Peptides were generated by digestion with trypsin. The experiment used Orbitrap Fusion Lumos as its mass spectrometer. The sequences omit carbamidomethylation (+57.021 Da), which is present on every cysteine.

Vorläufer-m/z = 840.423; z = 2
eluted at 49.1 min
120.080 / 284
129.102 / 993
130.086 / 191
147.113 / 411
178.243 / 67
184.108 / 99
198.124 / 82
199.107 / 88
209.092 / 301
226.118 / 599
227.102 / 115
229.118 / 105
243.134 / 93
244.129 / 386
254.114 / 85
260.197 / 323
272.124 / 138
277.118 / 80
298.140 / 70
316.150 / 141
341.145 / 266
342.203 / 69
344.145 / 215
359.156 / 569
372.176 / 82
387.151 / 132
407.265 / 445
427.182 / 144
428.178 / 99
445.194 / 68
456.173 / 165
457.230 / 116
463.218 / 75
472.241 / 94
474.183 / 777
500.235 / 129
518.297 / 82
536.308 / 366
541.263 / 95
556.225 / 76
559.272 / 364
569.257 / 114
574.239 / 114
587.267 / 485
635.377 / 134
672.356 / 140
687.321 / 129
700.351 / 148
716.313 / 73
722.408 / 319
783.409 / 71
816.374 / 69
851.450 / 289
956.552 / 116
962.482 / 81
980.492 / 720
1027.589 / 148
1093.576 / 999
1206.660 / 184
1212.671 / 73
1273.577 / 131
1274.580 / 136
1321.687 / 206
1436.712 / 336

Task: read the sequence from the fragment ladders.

The precursor's neutral mass is 1678.831 Da, given m/z 840.423 and charge 2+.

We read the y series from the C-terminus, starting from water plus a proton (19.018):
y1 147.113: +128.095 = K
y2 260.197: +113.084 = L/I
y3 407.265: +147.068 = F
y4 536.308: +129.043 = E
y5 635.377: +99.069 = V
y6 722.408: +87.031 = S
y7 851.450: +129.042 = E
y8 980.492: +129.042 = E
y9 1093.576: +113.084 = L/I
y10 1206.660: +113.084 = L/I
y11 1321.687: +115.027 = D
y12 1436.712: +115.025 = D
Beyond the last y ion, up to the whole peptide (MH+): 243.13 = a gap consistent with D + K, or R + S

b ladder from the N-terminus, baseline proton = 1.007:
b2 244.129: +243.122 = a gap consistent with D + K, or R + S
b3 359.156: +115.027 = D
b4 474.183: +115.027 = D
b5 587.267: +113.084 = L/I
b6 700.351: +113.084 = L/I
b? 1273.577: +573.226 = unidentified residues
Final b -> MH+ less water: 388.25 = unidentified residues

Combined: [243.122 Da]DDLLEESVEFLK. These steps give only the mass of each gap. L stands for leucine or isoleucine, which have the same mass.

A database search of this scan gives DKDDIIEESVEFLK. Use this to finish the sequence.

- DK: calculated 243.122, observed 243.122
Its calculated mass is 1678.830 Da, and the precursor gives 1678.831.

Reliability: high, 99%
Labelled peaks: {"147.113": "y1", "260.197": "y2", "407.265": "y3", "536.308": "y4", "635.377": "y5", "722.408": "y6", "851.450": "y7", "980.492": "y8", "1093.576": "y9", "1206.660": "y10", "1321.687": "y11", "1436.712": "y12", "244.129": "b2", "359.156": "b3", "474.183": "b4", "587.267": "b5", "700.351": "b6", "1273.577": "b11", "129.102": "y1-H2O", "130.086": "y1-NH3", "518.297": "y4-H2O", "962.482": "y8-H2O", "226.118": "b2-H2O", "227.102": "b2-NH3", "341.145": "b3-H2O", "456.173": "b4-H2O", "569.257": "b5-H2O", "559.272": "a5", "672.356": "a6", "229.118": "int. DI", "243.134": "int. IE", "277.118": "int. EF", "298.140": "int. ESV-H2O", "316.150": "int. ESV", "342.203": "int. DII", "344.145": "int. DDI", "372.176": "int. IEE", "445.194": "int. EESV", "457.230": "int. DDII", "463.218": "int. SVEF", "472.241": "int. KDDI", "120.080": "imm(F)", "1274.580": "b11 isotope"}